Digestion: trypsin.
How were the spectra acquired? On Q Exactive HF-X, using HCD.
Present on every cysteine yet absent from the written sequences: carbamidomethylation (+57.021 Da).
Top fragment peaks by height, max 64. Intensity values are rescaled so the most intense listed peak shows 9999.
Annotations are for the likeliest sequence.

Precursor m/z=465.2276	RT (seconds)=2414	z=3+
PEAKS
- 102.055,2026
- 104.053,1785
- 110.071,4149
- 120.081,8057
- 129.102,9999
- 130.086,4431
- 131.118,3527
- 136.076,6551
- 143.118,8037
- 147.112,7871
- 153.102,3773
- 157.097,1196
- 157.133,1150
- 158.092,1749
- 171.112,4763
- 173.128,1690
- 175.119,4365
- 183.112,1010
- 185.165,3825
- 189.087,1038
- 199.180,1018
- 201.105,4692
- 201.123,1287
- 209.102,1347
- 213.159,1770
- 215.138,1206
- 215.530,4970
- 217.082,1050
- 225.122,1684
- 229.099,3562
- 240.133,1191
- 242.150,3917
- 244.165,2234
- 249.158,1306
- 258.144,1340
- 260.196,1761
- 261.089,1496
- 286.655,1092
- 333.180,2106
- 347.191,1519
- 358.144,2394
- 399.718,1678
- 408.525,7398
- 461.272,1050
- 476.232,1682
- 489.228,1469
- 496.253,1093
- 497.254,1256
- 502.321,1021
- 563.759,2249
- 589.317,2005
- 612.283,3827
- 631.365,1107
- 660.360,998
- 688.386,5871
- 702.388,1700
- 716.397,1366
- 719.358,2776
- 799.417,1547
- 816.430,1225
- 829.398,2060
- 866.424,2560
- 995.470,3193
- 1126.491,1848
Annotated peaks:
immonium E: 102.06
immonium M: 104.05
immonium F: 120.08
y1-H2O+: 129.10
y1-NH3+: 130.09
a2+: 143.12
y1+: 147.11
b2-H2O+: 153.10
b2+: 171.11
y2-H2O+: 258.14
y5-H2O++: 286.66
y3+: 333.18
PME internal: 358.14
y10+++: 408.53
y4+: 461.27
y8-H2O++: 489.23
y9++: 563.76
y10++: 612.28
y6+: 719.36
y7+: 866.42
y8+: 995.47
y9+: 1126.49
Proposed peptide: VAPMEFEEKGEK (secure, 99%)
PTMs: none | Chemical formula: C61H96N14O21S | Precursor error: +1.0 ppm | Matched intensity: 48% | Cleavages seen: 8 of 11 | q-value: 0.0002